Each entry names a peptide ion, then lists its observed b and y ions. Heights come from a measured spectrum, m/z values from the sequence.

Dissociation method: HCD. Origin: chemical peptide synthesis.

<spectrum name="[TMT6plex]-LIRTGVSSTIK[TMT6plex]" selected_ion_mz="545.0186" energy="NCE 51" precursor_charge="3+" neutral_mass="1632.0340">
<moz>343.254 376.276 456.338 489.360 764.472 590.407 677.440 306.723 522.324 612.439 478.808 385.758 770.509 920.561 1021.609 1043.641 435.292 572.848 956.609 1144.689 357.247 713.487 863.540 1257.773</moz>
<rel>1.000 0.880 0.490 0.330 0.140 0.130 0.100 0.080 0.050 0.050 0.040 0.030 0.030 0.030 0.030 0.030 0.020 0.020 0.020 0.020 0.010 0.010 0.010 0.010</rel>
<ion>"b1+" "y1+" "b2+" "y2+" "y5+" "y3+" "y4+" "b3++" "b8++" "b3+" "b7++" "b5++" "b5+" "y7+" "y8+" "b8+" "b6++" "b9++" "b7+" "b9+" "b4++" "b4+" "y6+" "b10+"</ion>
</spectrum>

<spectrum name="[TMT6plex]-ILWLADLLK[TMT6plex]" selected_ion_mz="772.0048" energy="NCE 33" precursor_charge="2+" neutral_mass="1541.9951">
<moz>376.276 489.360 602.444 456.338 343.254 788.508 941.566 1200.755 642.418 755.502 901.592 1087.671 717.471 826.539 1054.650</moz>
<rel>1.000 0.800 0.610 0.540 0.460 0.220 0.190 0.180 0.170 0.170 0.170 0.160 0.090 0.070 0.050</rel>
<ion>"y1+" "y2+" "y3+" "b2+" "b1+" "y5+" "b6+" "y8+" "b3+" "b4+" "y6+" "y7+" "y4+" "b5+" "b7+"</ion>
</spectrum>

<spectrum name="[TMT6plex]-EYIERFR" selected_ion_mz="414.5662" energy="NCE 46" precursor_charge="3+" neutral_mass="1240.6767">
<moz>359.213 175.119 522.276 322.187 239.648 442.243 360.711 478.288 635.360</moz>
<rel>1.000 0.450 0.260 0.220 0.050 0.040 0.020 0.020 0.020</rel>
<ion>"b1+" "y1+" "b2+" "y2+" "y3++" "y6++" "y5++" "y3+" "b3+"</ion>
</spectrum>

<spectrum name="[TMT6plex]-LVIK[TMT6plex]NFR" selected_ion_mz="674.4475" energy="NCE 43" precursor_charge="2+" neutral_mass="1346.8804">
<moz>343.254 442.323 175.119 555.407 1005.641 906.572 322.187 513.857 436.230 793.488 456.836 587.392 912.665 503.324 1026.708</moz>
<rel>1.000 0.920 0.560 0.410 0.240 0.170 0.160 0.150 0.130 0.120 0.080 0.060 0.060 0.050 0.050</rel>
<ion>"b1+" "b2+" "y1+" "b3+" "y6+" "y5+" "y2+" "b5++" "y3+" "y4+" "b4++" "b6++" "b4+" "y6++" "b5+"</ion>
</spectrum>

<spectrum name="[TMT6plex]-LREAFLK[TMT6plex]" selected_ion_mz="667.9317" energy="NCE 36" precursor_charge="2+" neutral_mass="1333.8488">
<moz>376.276 836.508 707.465 499.355 959.588 496.808 636.428 489.360 343.254 628.398 846.503 992.609 699.435 480.297 423.755</moz>
<rel>1.000 0.590 0.510 0.400 0.370 0.330 0.300 0.270 0.250 0.240 0.200 0.130 0.080 0.050 0.040</rel>
<ion>"y1+" "y5+" "y4+" "b2+" "b6+" "y6++" "y3+" "y2+" "b1+" "b3+" "b5+" "y6+" "b4+" "b6++" "b5++"</ion>
</spectrum>

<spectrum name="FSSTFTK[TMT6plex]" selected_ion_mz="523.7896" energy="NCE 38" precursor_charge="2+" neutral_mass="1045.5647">
<moz>477.323 376.276 624.392 812.472 235.108 725.440 899.504</moz>
<rel>1.000 0.620 0.530 0.200 0.190 0.170 0.070</rel>
<ion>"y2+" "y1+" "y3+" "y5+" "b2+" "y4+" "y6+"</ion>
</spectrum>

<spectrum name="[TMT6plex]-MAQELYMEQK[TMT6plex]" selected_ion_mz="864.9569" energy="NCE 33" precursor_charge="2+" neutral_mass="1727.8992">
<moz>689.349 802.433 965.496 927.481 504.334 361.211 376.276 432.248 560.306 764.417 1368.703 633.377 1040.565 1225.579 1096.537 1169.607 1297.666 1353.638</moz>
<rel>1.000 0.980 0.780 0.720 0.680 0.630 0.580 0.550 0.520 0.520 0.500 0.460 0.460 0.430 0.380 0.380 0.300 0.210</rel>
<ion>"b4+" "b5+" "b6+" "y5+" "y2+" "b1+" "y1+" "b2+" "b3+" "y4+" "y9+" "y3+" "y6+" "b8+" "b7+" "y7+" "y8+" "b9+"</ion>
</spectrum>

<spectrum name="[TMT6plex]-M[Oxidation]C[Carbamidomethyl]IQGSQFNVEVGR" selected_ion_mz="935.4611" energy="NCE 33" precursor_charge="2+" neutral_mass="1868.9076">
<moz>331.209 175.119 1092.543 1220.602 377.206 1333.686</moz>
<rel>1.000 0.500 0.500 0.500 0.250 0.250</rel>
<ion>"y3+" "y1+" "y10+" "y11+" "b1+" "y12+"</ion>
</spectrum>

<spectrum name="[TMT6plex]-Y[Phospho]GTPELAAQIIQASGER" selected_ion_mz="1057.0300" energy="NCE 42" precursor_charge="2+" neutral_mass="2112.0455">
<moz>175.119 857.364 473.200 631.269 530.221 1482.791 519.252 970.448 448.215 760.395 647.311 1143.612 1041.486 1256.696 1072.575 361.183 1112.523 873.479 1240.581 1001.537 1640.860 1385.738 304.162 728.322 1466.749 1583.839</moz>
<rel>1.000 0.940 0.930 0.850 0.670 0.590 0.420 0.390 0.360 0.350 0.340 0.340 0.310 0.310 0.290 0.250 0.230 0.200 0.200 0.170 0.140 0.090 0.070 0.040 0.040 0.040</rel>
<ion>"y1+" "b5+" "b1+" "b3+" "b2+" "y14+" "y5+" "b6+" "y4+" "y7+" "y6+" "y11+" "b7+" "y12+" "y10+" "y3+" "b8+" "y8+" "b9+" "y9+" "y16+" "y13+" "y2+" "b4+" "b11+" "y15+"</ion>
</spectrum>

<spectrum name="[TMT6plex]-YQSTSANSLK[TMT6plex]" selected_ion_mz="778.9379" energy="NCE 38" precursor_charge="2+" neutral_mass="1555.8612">
<moz>376.276 393.234 521.292 576.392 608.324 690.435 489.360 796.404 1036.584 981.484 709.372 949.552 848.504 1068.516 867.441 1164.642</moz>
<rel>1.000 0.610 0.450 0.300 0.300 0.300 0.270 0.250 0.250 0.240 0.210 0.200 0.160 0.160 0.140 0.080</rel>
<ion>"y1+" "b1+" "b2+" "y3+" "b3+" "y4+" "y2+" "b5+" "y8+" "b7+" "b4+" "y7+" "y6+" "b8+" "b6+" "y9+"</ion>
</spectrum>

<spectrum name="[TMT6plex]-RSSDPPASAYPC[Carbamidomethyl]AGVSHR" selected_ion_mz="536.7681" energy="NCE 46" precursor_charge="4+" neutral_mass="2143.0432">
<moz>338.185 675.362 514.272 175.119 555.300 626.337 786.368 549.791 883.420 470.756 386.711 399.210 435.238 312.178 442.214</moz>
<rel>1.000 0.950 0.310 0.280 0.260 0.260 0.240 0.230 0.210 0.200 0.180 0.160 0.140 0.060 0.030</rel>
<ion>"b4++" "b4+" "b8++" "y1+" "y5+" "y6+" "y7+" "b9++" "y8+" "b7++" "b5++" "y3+" "b6++" "y2+" "y8++"</ion>
</spectrum>

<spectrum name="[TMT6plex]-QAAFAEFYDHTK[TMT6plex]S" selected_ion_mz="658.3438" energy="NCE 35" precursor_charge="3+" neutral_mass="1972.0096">
<moz>120.081 564.355 847.451 463.308 500.303 647.371 351.211 718.409 701.414 358.229 816.441 429.266 994.520 408.724 563.790 490.256 979.505 1272.610 705.338 755.862 1126.573 1157.583 628.311 663.830 808.401 1255.616 737.364</moz>
<rel>1.000 0.810 0.660 0.610 0.520 0.510 0.470 0.390 0.340 0.270 0.260 0.230 0.190 0.170 0.130 0.120 0.110 0.100 0.070 0.040 0.040 0.030 0.020 0.020 0.020 0.020 0.010</rel>
<ion>"immonium F" "y3+" "b6+" "y2+" "b3+" "b4+" "y4++" "b5+" "y4+" "b1+" "y5+" "b2+" "b7+" "y5++" "y7++" "y6++" "y6+" "b9+" "b10++" "b11++" "y7+" "b8+" "y8++" "y9++" "y12++" "y8+" "y10++"</ion>
</spectrum>

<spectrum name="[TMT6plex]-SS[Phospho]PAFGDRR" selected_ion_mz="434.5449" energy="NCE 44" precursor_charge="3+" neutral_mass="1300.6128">
<moz>175.119 166.114 317.202 331.220 409.717 325.672 484.201 252.138 223.627 361.191 503.268</moz>
<rel>1.000 0.580 0.190 0.160 0.160 0.110 0.110 0.050 0.040 0.040 0.040</rel>
<ion>"y1+" "y2++" "b1+" "y2+" "y7++" "y5++" "b2+" "y4++" "y3++" "y6++" "y4+"</ion>
</spectrum>

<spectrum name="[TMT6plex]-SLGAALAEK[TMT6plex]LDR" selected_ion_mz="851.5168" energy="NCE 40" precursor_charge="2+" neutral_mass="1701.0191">
<moz>175.119 317.202 764.461 629.382 487.308 558.345 430.286 742.466 760.488 1272.747 813.503 942.546 650.405 1144.689 1527.915 1073.652 1385.831 960.568 290.146 1215.726 403.230 693.419 889.530 706.948 636.877 608.367</moz>
<rel>1.000 0.950 0.550 0.460 0.420 0.420 0.370 0.320 0.320 0.240 0.210 0.190 0.140 0.140 0.140 0.110 0.110 0.100 0.060 0.060 0.050 0.050 0.050 0.040 0.030 0.020</rel>
<ion>"y1+" "b1+" "b11++" "b5+" "b3+" "b4+" "b2+" "b6+" "y4+" "y10+" "b7+" "b8+" "b9++" "y8+" "b11+" "y7+" "y11+" "y6+" "y2+" "y9+" "y3+" "y11++" "y5+" "b10++" "y10++" "y9++"</ion>
</spectrum>